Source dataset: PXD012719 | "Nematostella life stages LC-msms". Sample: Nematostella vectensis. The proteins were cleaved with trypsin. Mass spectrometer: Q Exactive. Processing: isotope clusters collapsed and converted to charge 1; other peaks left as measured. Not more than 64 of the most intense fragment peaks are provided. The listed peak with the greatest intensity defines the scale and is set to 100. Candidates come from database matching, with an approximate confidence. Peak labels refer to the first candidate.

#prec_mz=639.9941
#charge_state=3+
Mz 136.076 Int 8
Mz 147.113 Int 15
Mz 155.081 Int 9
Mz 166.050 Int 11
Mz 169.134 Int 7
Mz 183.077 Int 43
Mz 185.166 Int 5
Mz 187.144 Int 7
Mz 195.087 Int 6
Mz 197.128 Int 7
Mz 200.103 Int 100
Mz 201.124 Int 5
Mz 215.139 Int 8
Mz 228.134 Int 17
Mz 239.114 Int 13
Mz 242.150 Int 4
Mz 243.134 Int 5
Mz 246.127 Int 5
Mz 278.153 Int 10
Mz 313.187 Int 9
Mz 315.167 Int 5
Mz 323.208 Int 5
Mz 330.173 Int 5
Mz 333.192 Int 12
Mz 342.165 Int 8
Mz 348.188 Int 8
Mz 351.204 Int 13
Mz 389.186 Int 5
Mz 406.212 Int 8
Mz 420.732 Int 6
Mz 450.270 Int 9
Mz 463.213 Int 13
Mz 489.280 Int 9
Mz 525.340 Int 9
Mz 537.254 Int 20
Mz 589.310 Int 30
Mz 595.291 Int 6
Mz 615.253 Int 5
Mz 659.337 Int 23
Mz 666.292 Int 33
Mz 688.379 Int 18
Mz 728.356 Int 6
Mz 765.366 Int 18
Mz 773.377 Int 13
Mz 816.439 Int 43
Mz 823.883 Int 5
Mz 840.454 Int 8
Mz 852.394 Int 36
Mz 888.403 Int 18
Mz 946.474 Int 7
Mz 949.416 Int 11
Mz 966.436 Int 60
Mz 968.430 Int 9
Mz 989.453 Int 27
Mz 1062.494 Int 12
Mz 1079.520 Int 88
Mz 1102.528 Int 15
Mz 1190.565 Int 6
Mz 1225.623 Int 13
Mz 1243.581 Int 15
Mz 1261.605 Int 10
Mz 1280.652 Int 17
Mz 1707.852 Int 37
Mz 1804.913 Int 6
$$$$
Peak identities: 147.113: y(1), 348.188: y(3), 463.213: y(4), 659.337: y(6), 330.173: y(6)++, 773.377: y(7), 888.403: y(8), 989.453: y(9), 1102.528: y(10), 239.114: b(2), 589.310: b(6), 688.379: b(7), 816.439: b(8), 351.204: PGPV internal, 450.270: PGPVV internal
Best match: THPGPVVQITDNPVDSNK [99%]
PTMs: none
Monoisotopic mass: 1916.9592 Da
Protein match: Uncharacterized protein (NEMVEDRAFT_v1g219968, A7SZG7)
Protein's organism: Nematostella vectensis
Neutral mass: 1916.960 Da
Order not fixed by the main ion series: T1-H2, P3-V6, P13-V14, S16-N17